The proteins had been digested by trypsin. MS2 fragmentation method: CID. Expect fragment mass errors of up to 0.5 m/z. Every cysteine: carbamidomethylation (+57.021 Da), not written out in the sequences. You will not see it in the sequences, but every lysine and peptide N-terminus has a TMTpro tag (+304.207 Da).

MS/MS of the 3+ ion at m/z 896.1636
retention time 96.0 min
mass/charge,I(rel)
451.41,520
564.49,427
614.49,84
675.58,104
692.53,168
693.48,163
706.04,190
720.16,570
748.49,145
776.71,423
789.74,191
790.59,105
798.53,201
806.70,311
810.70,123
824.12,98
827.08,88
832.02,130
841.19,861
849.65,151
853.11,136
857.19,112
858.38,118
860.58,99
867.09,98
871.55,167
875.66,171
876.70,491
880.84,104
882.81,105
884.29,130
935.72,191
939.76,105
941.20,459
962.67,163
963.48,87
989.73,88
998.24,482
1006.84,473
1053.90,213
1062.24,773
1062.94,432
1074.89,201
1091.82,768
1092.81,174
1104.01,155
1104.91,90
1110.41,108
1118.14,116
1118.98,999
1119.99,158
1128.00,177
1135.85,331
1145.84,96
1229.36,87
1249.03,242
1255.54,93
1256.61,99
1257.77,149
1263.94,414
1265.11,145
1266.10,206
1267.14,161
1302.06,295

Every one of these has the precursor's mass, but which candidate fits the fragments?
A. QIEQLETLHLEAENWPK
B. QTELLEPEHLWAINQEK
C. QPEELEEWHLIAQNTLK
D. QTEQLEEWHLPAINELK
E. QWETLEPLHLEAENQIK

Chosen: E (QWETLEPLHLEAENQIK). Looking at matched b and y ions, we get 5 for A, 10 for B, 7 for C, 8 for D and 24 for E.

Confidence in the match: high
Annotation: 451.41 -> y1+, 564.49 -> y2+, 692.53 -> y3+, 720.16 -> b9++, 748.49 -> b3+, 776.71 -> b10++, 789.74 -> y4-NH3+ or y11-H2O++, 798.53 -> y11++, 806.70 -> y4+, 841.19 -> b11++, 849.65 -> b4+, 876.70 -> b12++, 935.72 -> y5+, 941.20 -> b13++, 962.67 -> b5+, 963.48 -> b5+ isotope, 998.24 -> b14++, 1006.84 -> y6+, 1062.24 -> b15++, 1091.82 -> b6+, 1092.81 -> b6+ isotope, 1118.98 -> b16++, 1128.00 -> y16++, 1135.85 -> y7+, 1249.03 -> y8+, 1302.06 -> b8+